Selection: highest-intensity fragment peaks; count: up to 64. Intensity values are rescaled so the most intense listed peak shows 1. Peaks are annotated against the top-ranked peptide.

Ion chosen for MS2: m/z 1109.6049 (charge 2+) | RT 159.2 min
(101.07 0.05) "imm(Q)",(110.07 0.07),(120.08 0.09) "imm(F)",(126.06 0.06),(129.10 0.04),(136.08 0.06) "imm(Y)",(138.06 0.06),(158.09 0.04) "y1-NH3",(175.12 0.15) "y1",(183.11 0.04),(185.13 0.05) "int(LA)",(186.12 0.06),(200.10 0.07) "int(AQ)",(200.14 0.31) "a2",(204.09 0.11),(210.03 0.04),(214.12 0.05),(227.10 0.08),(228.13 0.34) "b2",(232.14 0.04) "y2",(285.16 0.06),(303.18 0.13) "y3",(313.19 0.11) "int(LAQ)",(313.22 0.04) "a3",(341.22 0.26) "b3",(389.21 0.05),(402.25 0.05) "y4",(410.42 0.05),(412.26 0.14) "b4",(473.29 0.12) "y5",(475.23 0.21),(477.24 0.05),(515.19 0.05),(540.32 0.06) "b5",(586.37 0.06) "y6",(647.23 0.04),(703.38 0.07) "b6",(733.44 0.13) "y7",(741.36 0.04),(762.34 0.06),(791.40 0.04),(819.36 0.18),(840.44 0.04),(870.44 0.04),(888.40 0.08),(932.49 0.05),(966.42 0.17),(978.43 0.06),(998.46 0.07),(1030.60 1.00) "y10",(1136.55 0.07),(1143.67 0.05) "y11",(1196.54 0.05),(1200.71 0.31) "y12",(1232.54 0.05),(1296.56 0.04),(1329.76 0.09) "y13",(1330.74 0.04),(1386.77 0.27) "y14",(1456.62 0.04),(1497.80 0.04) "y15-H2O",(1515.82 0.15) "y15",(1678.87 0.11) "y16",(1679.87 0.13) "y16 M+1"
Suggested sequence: NILAQYEGEGIPTVFIAVAGR
Reliability: fairly high, 90%
Mods: none
Formula: C101H160N26O30
Calculated monoisotopic mass: 2217.1794 Da
Precursor mass error: +7.2 ppm
Cleavages seen: 17 of 20
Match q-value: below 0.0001
Observed mass: 2217.195 Da
Stretches of unproven order: N1-I2, P12-V14

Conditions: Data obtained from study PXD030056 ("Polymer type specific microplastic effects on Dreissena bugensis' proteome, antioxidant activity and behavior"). The sample was prepared from Dreissena rostriformis bugensis. Quagga mussels (Dreissena bugensis) were exposed for nine days to microplastic particles of polyamide, polyethylene terephthalate, polystyrene or polylactic acid, or to ground mussel shell as a natural particle control. Behaviour, antioxidant enzyme activity and the digestive gland proteome were compared between exposure groups. Recorded for this sample: material: digestive gland. Digested with trypsin. Acquired on Q Exactive HF-X.